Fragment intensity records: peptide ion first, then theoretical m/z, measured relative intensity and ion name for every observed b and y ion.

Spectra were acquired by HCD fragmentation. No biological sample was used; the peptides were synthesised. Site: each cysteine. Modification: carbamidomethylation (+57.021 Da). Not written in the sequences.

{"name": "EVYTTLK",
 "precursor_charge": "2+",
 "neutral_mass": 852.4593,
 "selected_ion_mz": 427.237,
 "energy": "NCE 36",
 "peak_mz": [147.113,260.197,361.245,462.292,625.356],
 "h": [100,77,45,90,44],
 "assignment": ["y1","y2","y3","y4","y5"]}

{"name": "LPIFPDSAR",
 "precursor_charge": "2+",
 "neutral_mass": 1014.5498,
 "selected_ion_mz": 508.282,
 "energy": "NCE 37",
 "peak_mz": [175.119,211.144,246.156,273.138,324.228,333.188,346.672,448.215,451.740,471.297,545.268,692.336,805.420,902.473],
 "h": [11,71,2,9,6,45,6,9,7,3,95,100,52,17],
 "assignment": ["y1","b2","y2","y5^2","b3","y3","y6^2","y4","y8^2","b4","y5","y6","y7","y8"]}

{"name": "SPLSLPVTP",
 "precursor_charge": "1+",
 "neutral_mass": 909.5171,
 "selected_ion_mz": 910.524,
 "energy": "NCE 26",
 "peak_mz": [217.118,298.176,385.208,413.239,498.292,694.413,795.461],
 "h": [21,45,24,100,61,17,39],
 "assignment": ["y2","b3","b4","y4","b5","b7","b8"]}

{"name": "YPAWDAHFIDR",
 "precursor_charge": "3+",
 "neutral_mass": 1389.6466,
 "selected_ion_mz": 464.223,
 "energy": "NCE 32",
 "peak_mz": [175.119,261.123,275.653,290.146,332.160,344.182,379.701,403.230,437.214,530.254,550.298,565.773,614.299,633.267,687.357,758.394,873.421,1059.501,1130.538],
 "h": [40,14,1,11,4,33,43,33,24,67,100,94,37,3,40,39,60,21,12],
 "assignment": ["y1","b2","y4^2","y2","b3","y5^2","y6^2","y3","y7^2","y8^2","y4","y9^2","y10^2","b5","y5","y6","y7","y8","y9"]}

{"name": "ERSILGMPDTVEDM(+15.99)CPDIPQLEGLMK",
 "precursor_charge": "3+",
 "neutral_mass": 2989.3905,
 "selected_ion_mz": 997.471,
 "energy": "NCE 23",
 "peak_mz": [147.113,278.153,394.210,448.259,458.252,486.267,550.774,577.301,599.351,620.834,656.373,690.385,700.849,722.343,774.367,787.413,795.861,818.444,831.880,875.876,896.402,915.497,981.916,999.493,1028.581,1100.541,1199.609,1240.661,1328.651,1400.691,1443.678,1590.714],
 "h": [10,8,4,14,17,8,6,10,24,15,7,8,13,12,7,83,8,4,4,6,5,100,8,11,8,10,20,58,10,9,5,7],
 "assignment": ["y1","y2","b7^2","y4","y8^2","b4","b10^2","y5","b5","y11^2","b6","y6","y12^2","b13^2","y13^2","b7","b14^2","y7","y14^2","b15^2","y15^2","y8","b17^2","b9","y9","b10","b11","y11","b12","y12","b13","b14"]}

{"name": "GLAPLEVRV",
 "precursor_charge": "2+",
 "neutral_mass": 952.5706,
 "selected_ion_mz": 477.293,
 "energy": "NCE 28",
 "peak_mz": [171.113,242.150,274.187,308.195,339.203,356.721,373.256,392.240,418.753,502.298,581.329,615.382,712.435,783.472],
 "h": [33,11,1,1,1,100,7,19,1,16,1,16,68,16],
 "assignment": ["b2","b3","y2","y5^2","b4","y6^2","y3","y7^2","b8^2","y4","b6","y5","y6","y7"]}

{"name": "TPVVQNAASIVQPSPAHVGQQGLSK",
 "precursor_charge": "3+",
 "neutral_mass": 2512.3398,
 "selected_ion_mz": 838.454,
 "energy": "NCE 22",
 "peak_mz": [147.113,199.108,234.145,298.176,347.229,397.245,404.250,477.262,525.303,532.309,561.307,604.823,639.346,653.349,660.367,710.383,717.378,717.389,766.913,781.420,816.457,823.455,849.452,866.971,868.452,898.986,902.489,938.008,953.516,981.536,991.526,995.029,1059.059,1080.605,1108.593,1121.606,1140.608,1158.127,1208.638,1208.663,1305.691,1305.716,1392.748,1433.750],
 "h": [6,23,11,71,1,62,5,11,31,4,28,5,15,100,2,21,31,31,27,14,9,18,8,33,16,7,51,28,6,16,3,45,54,14,44,17,3,14,14,14,47,47,2,4],
 "assignment": ["y1","b2","y2","b3","y3","b4","y4","y9^2","b5","y5","y11^2","y12^2","b6","y13^2","y6","b7","y14^2","y7","y15^2","b8","y8","y16^2","b17^2","y17^2","b9","b18^2","y18^2","y19^2","y9","b10","b20^2","y20^2","y21^2","b11","y22^2","y11","b23^2","y23^2","y12","b12","y13","b13","b14","y14"]}